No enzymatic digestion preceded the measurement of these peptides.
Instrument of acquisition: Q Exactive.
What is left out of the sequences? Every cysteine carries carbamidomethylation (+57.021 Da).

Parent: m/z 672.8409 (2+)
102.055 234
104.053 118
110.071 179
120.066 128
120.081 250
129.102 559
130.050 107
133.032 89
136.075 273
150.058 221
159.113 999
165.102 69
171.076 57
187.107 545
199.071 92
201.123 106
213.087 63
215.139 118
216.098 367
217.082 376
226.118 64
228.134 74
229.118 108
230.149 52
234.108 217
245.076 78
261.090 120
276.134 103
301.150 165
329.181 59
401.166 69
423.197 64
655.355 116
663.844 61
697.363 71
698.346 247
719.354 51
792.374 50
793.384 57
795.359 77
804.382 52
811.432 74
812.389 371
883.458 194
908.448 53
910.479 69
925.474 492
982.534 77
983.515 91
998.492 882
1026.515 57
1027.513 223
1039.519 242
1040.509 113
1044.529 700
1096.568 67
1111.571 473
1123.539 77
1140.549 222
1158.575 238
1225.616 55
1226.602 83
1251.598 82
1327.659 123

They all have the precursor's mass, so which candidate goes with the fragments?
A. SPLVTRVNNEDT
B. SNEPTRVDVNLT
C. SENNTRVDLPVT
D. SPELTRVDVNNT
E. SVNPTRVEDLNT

E.

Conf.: 99%
Peak annotations: 159.113 a2 | 998.492 b9 | 1044.529 y9 | 187.107 b2 | 1111.571 b10 | 217.082 y2-NH3 | 216.098 y2-H2O | 698.346 internal PTRVED | 1158.575 y10 | 102.055 y1-H2O | 1027.513 y9-NH3 | 234.108 y2 | 883.458 b8 | 301.150 b3 | 120.066 y1 | 655.355 b6 | 229.118 internal VE | 201.123 internal VE-CO | 245.076 internal ED | 228.134 internal LN | 329.181 y3-H2O | 1026.515 y9-H2O | 1225.616 b11